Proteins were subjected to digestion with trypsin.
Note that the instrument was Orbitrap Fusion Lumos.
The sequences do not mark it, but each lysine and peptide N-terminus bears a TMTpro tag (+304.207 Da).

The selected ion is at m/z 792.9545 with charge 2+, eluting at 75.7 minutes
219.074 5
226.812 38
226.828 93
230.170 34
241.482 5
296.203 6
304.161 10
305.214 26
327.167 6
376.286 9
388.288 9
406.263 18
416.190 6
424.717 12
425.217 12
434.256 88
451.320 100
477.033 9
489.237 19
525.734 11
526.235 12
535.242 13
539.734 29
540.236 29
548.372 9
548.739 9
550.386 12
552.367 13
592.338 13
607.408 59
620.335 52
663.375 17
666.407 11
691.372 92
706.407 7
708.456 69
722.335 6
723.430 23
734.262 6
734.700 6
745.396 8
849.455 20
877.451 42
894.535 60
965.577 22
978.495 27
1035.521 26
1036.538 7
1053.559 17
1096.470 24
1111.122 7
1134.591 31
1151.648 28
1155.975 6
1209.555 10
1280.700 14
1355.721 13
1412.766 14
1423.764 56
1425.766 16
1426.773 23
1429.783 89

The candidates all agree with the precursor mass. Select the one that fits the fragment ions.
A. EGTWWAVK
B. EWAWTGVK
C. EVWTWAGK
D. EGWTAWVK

EWAWTGVK, listed as B.

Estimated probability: 0.99
Annotated peaks: 305.214 -> tag ion; 406.263 -> a1; 416.190 -> int(AWTG); 434.256 -> b1; 451.320 -> y1; 550.386 -> y2; 592.338 -> a2; 607.408 -> y3; 620.335 -> b2; 663.375 -> a3; 691.372 -> b3; 708.456 -> y4; 849.455 -> a4; 877.451 -> b4; 894.535 -> y5; 965.577 -> y6; 978.495 -> b5; 1035.521 -> b6; 1134.591 -> b7; 1151.648 -> y7